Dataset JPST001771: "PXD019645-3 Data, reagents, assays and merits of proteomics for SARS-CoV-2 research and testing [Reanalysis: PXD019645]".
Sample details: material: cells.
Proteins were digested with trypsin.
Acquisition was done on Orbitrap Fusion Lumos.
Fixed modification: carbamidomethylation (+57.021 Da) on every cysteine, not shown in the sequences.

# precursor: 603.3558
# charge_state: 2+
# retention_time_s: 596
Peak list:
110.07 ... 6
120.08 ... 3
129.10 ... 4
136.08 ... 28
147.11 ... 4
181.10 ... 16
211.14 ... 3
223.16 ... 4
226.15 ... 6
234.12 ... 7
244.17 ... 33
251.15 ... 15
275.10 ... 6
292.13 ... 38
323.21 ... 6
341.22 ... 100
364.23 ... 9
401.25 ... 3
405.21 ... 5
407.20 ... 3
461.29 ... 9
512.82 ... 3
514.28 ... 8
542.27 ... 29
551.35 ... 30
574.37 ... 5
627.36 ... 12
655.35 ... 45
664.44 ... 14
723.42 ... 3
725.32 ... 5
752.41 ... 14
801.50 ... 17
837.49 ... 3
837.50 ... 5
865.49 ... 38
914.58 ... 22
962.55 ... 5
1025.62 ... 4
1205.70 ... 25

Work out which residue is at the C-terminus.
K (lysine).

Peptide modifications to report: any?
Nope.

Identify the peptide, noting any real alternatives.
YQIHIPLPPK, confident

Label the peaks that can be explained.
341.22 y3
655.35 b5
292.13 b2
865.49 b7
244.17 y2
551.35 y5
542.27 b4
136.08 Imm-Y
1205.70 p
914.58 y8
801.50 y7
251.15 internal IH
664.44 y6
752.41 b6
627.36 a5
364.23 internal IHI
461.29 internal IHIP
514.28 a4
110.07 Imm-H
275.10 b2-NH3
226.15 y2-H2O
323.21 y3-H2O
837.50 a7
405.21 b3
962.55 b8
223.16 internal IH-CO
1025.62 y9-NH3
129.10 y1-H2O
147.11 y1
401.25 y7²⁺
211.14 internal IP

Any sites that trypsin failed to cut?
No missed cleavages.